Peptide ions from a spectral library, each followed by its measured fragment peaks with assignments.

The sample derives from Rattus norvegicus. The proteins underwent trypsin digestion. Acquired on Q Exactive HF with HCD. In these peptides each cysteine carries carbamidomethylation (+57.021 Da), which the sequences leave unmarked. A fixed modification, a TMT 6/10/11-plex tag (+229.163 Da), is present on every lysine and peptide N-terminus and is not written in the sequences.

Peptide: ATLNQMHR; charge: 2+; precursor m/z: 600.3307
110.0717 | 53 = imm. H;
110.4765 | 5;
112.0875 | 7 = imm. R-NH3;
116.0708 | 6;
136.0759 | 6;
139.9430 | 5;
156.0775 | 30;
157.1084 | 5 = y1-H2O;
158.0931 | 10 = y1-NH3;
169.1352 | 5;
175.1192 | 100 = y1;
188.1601 | 6;
197.1286 | 18;
217.7490 | 48;
230.1710 | 44 = whole tag;
231.4979 | 5;
248.1810 | 36;
255.1091 | 9;
272.1351 | 19;
272.1690 | 8;
273.2129 | 8 = a1;
289.1629 | 5;
289.7181 | 5;
294.6808 | 6;
295.1495 | 8 = y2-NH3;
298.1783 | 5;
301.2070 | 10 = b1;
304.2927 | 10;
312.1753 | 5 = y2;
362.1438 | 5;
376.2765 | 26;
394.2079 | 8;
402.2541 | 6 = b2;
408.9553 | 6;
412.2191 | 7;
469.2432 | 6;
477.2550 | 5;
494.2938 | 5;
529.3192 | 7;
561.3148 | 14;
567.7902 | 8;
570.3083 | 16;
573.3394 | 6;
578.7991 | 5;
582.2944 | 9;
583.2970 | 13;
588.3595 | 52;
590.8119 | 8;
591.3236 | 13 = precursor-H2O++;
591.8196 | 24 = precursor-NH3++;
629.3827 | 9 = b4;
675.3839 | 11;
732.4048 | 7;
757.4346 | 17 = b5;
789.4315 | 11;
798.4194 | 6;
846.4516 | 11;
888.4798 | 20 = b6;
899.4505 | 13 = y7;
903.4715 | 11;
970.4956 | 5;
1025.5292 | 11 = b7;
1041.5229 | 11;
1042.5265 | 35
P(correct): 98%

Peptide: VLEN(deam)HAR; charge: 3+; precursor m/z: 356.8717
101.0716 | 5;
102.0556 | 32 = imm. E;
104.0536 | 8;
110.0718 | 100 = imm. H;
112.0877 | 8 = imm. R-NH3;
114.0555 | 4;
115.0875 | 4;
116.0711 | 4;
136.0763 | 4;
152.0716 | 5;
156.0771 | 9;
158.0931 | 8 = y1-NH3;
167.0924 | 4;
175.1194 | 40 = y1;
192.1118 | 24 = y3++;
217.7353 | 6;
217.7549 | 7;
217.7732 | 6;
218.6348 | 13;
218.6654 | 5;
225.0985 | 6;
229.1300 | 5 = y2-NH3;
230.1702 | 33 = whole tag;
231.1766 | 4;
234.1504 | 9;
240.6203 | 6;
241.1132 | 7 = y4-NH3++;
246.1563 | 44 = y2;
248.1811 | 14;
249.6243 | 6 = y4++;
258.6895 | 5;
270.9783 | 4;
272.1713 | 4;
272.6858 | 3;
285.0111 | 9;
287.0072 | 33;
301.2442 | 13 = a1;
303.1769 | 8;
304.3026 | 4;
305.6620 | 5;
307.2136 | 11;
321.2160 | 6;
329.2393 | 58 = b1;
330.2375 | 12;
342.7314 | 12;
343.2403 | 4;
350.8665 | 5 = precursor-H2O+++;
351.2038 | 6 = precursor-H2O+++ 13C;
359.0291 | 14;
367.2295 | 5;
376.2770 | 10;
381.2004 | 6;
383.2152 | 45 = y3;
414.2076 | 3;
442.3245 | 41 = b2;
481.2200 | 5 = y4-NH3;
498.2436 | 23 = y4;
503.2937 | 6;
544.3707 | 6;
571.3673 | 9 = b3;
589.3856 | 6;
609.2730 | 4 = y5-H2O;
627.2896 | 4 = y5;
686.3915 | 9 = b4
P(correct): 99%

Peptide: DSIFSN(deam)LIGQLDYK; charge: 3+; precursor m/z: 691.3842
101.0716 | 7 = imm. Q;
120.0812 | 18 = imm. F;
133.0433 | 10;
136.0765 | 6 = imm. Y;
169.0616 | 6;
169.1336 | 100;
171.1134 | 5 = internal IG;
175.1191 | 44;
183.1488 | 10;
186.0877 | 20 = internal GQ;
197.1286 | 36;
201.1238 | 11 = internal SI;
211.1451 | 4;
217.5745 | 11;
227.1022 | 7;
229.1191 | 4 = internal N(deam)L;
230.1707 | 16 = whole tag;
299.1712 | 13 = internal IGQ;
345.1993 | 4 = b1;
357.1583 | 10;
376.2758 | 48 = y1;
388.7003 | 7;
389.2028 | 8;
432.2298 | 6 = b2;
439.2558 | 4 = y5-H2O++;
489.3604 | 7;
499.1227 | 6;
517.3261 | 4;
539.3396 | 59 = y2;
545.3143 | 30 = b3;
550.2994 | 14;
579.3175 | 18;
604.3905 | 5;
654.3667 | 62 = y3;
664.3967 | 7;
679.3422 | 6;
699.8294 | 6;
718.4391 | 5;
761.4011 | 5 = b5-H2O;
767.4509 | 32 = y4;
776.3953 | 39;
779.4114 | 18 = b5;
814.3621 | 9;
857.8826 | 17;
894.4415 | 56 = b6;
928.9025 | 5;
929.3861 | 9;
935.5005 | 6 = y6-NH3;
937.4033 | 8;
937.8976 | 64;
939.3843 | 6;
952.5281 | 33 = y6;
979.5386 | 4;
986.5339 | 15;
987.4553 | 17;
987.9268 | 21;
989.5199 | 8 = b7-H2O;
1007.5264 | 57 = b7;
1056.3960 | 5;
1065.6193 | 6 = y7;
1085.3895 | 4;
1120.6112 | 12 = b8;
1177.6379 | 5 = b9;
1376.6875 | 4
P(correct): 99%